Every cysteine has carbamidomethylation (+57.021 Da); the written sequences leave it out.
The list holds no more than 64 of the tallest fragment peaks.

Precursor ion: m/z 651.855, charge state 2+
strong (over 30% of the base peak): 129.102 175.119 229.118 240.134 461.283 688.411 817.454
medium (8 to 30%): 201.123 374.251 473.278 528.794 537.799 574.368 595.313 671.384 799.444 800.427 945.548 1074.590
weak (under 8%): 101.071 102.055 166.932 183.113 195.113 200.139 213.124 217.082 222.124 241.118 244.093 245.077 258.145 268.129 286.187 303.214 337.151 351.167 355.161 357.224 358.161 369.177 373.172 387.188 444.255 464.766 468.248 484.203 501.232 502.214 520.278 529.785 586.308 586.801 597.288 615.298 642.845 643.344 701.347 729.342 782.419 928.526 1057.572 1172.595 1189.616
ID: LDEKENLSAKR
Confidence: firm, 99%
Chemical formula: C54H95N17O20
Theoretical neutral mass: 1301.6939 Da
Share of listed intensity explained: 83%
Taxon: Homo sapiens
Residues the ladder does not order: none
Peak identities:
- 175.119: y1+
- 303.214: y2+
- 374.251: y3+
- 461.283: y4+
- 574.368: y5+
- 688.411: y6+
- 817.454: y7+
- 945.548: y8+
- 473.278: y8++
- 1074.590: y9+
- 537.799: y9++
- 1189.616: y10+
- 595.313: y10++
- 229.118: b2+
- 358.161: b3+
- 615.298: b5+
- 729.342: b6+
- 286.187: y2-NH3+
- 357.224: y3-NH3+
- 444.255: y4-NH3+
- 671.384: y6-NH3+
- 799.444: y7-H2O+
- 800.427: y7-NH3+
- 928.526: y8-NH3+
- 464.766: y8-NH3++
- 1057.572: y9-NH3+
- 528.794: y9-H2O++
- 1172.595: y10-NH3+
- 586.308: y10-H2O++
- 586.801: y10-NH3++
- 468.248: b4-H2O+
- 597.288: b5-H2O+
- 201.123: a2+
- 701.347: a6+
- 642.845: prec-H2O++
- 643.344: prec-NH3++
- 200.139: internal AK
- 217.082: internal DE-CO
- 240.134: internal EK-H2O
- 244.093: internal EN
- 245.077: internal DE
- 258.145: internal EK
- 355.161: internal DEK-H2O
- 369.177: internal EKE-H2O
- 373.172: internal DEK
- 387.188: internal EKE
- 501.232: internal EKEN
- 502.214: internal DEKE
- 102.055: immonium E

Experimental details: The analysed material came from Homo sapiens. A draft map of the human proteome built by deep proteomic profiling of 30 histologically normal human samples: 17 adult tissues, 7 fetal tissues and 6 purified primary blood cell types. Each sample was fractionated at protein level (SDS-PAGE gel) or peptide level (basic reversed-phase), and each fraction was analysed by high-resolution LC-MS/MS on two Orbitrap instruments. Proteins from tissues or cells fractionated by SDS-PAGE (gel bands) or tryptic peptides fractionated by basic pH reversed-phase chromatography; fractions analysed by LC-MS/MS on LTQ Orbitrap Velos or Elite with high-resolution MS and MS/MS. Conditions of this sample: clinical group: histologically normal; time: fetal; material: ovary; extract: basic reversed-phase peptide fractionation; method: basic reversed-phase fractionation, LTQ Orbitrap Velos; fraction: 09. The proteins underwent trypsin digestion. Ion dissociation was performed by HCD.